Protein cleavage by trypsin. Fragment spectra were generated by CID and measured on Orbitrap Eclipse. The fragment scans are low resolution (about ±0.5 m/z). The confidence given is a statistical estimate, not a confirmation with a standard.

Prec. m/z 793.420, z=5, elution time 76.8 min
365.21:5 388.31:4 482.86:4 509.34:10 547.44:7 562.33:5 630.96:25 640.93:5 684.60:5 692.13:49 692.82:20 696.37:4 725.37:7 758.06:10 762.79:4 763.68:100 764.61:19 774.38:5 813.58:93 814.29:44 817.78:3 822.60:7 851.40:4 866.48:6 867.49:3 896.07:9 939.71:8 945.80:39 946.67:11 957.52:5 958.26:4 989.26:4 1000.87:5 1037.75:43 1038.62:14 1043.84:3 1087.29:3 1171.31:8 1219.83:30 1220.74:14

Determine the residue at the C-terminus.
Arginine, i.e. R.

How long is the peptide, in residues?
A total of 30 residues.

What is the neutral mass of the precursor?
The m/z less the proton mass (1.00728), all multiplied by 5, is 3962.064 Da.

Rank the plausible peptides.
SSHLPTEVIEK[+304.2071]PPAVPVSFEFSDAK[+304.2071]DENER
Match confidence: very high

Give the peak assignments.
y8^2 = 640.93 | y9^2 = 684.60 | y10^2 = 758.06 | y11^2 = 822.60 | y13^2 = 939.71 | y14^2 = 989.26 | y15^2 = 1037.75 | y15^3 = 692.13 | y18^2 = 1171.31 | y19^2 = 1219.83 | y19^3 = 813.58 | b8 = 851.40 | b9^2 = 482.86 | b11^2 = 763.68 | b15^2 = 945.80 | b15^3 = 630.96 | b17^2 = 1043.84 | b14^2 or y12^2 = 896.07